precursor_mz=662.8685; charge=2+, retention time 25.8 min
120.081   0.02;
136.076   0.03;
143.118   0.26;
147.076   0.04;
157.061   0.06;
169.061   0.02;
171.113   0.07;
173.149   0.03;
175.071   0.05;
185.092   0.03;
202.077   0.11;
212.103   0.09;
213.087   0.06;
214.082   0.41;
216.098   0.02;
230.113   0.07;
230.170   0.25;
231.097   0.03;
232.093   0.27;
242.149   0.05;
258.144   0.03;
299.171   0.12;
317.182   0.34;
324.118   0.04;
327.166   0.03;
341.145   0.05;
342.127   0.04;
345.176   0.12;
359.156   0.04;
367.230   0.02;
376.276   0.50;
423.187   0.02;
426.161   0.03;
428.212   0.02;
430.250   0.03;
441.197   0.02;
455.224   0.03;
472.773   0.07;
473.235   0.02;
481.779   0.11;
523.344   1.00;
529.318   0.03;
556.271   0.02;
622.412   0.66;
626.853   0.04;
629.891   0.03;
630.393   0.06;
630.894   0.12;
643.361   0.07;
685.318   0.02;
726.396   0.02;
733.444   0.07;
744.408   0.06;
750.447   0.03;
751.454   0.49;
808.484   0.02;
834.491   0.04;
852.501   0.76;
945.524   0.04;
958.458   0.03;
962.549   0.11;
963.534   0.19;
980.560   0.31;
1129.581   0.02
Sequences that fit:
  SSGIQTEVFK[TMT6plex]: 0.99
Chemical formula: C56[13C]4H98N13[15N]O19; Monoisotopic mass: 1323.7237 Da; Explained intensity: 86%; Backbone bonds with an ion: 8 of 9; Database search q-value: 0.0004; Source protein: Hemin ABC transporter substrate-binding protein (EU348_08890, A0A411DLP3); Protein positions: 118-127
Marked peaks:
120.081  imm. F
143.118  internal-GI-CO
147.076  a2
157.061  b2-H2O
171.113  internal-GI
175.071  b2
212.103  internal-QT-H2O
213.087  internal-TE-H2O
214.082  b3-H2O
230.113  internal-QT
230.170  whole tag
231.097  internal-TE
232.093  b3
242.149  internal-IQ
258.144  internal-SGI
299.171  internal-GIQ
317.182  a4
327.166  b4-H2O
341.145  internal-QTE-H2O
345.176  b4
359.156  internal-QTE
376.276  y1
455.224  b5-H2O
473.235  b5
481.779  y6-H2O²⁺
523.344  y2
556.271  b6-H2O
622.412  y3
685.318  b7-H2O
733.444  y4-H2O
751.454  y4
834.491  y5-H2O
852.501  y5
962.549  y6-H2O
963.534  y6-NH3
980.560  y6

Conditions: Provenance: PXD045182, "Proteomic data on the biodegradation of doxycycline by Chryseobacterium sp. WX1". The sample was sourced from Chryseobacterium sp. P567. Sample conditions: strain: WX1; material: cells; time: 24 h; medium: doxycycline degradation medium. Proteins were subjected to digestion with trypsin. Instrument: Orbitrap Exploris 480; fragmentation: HCD.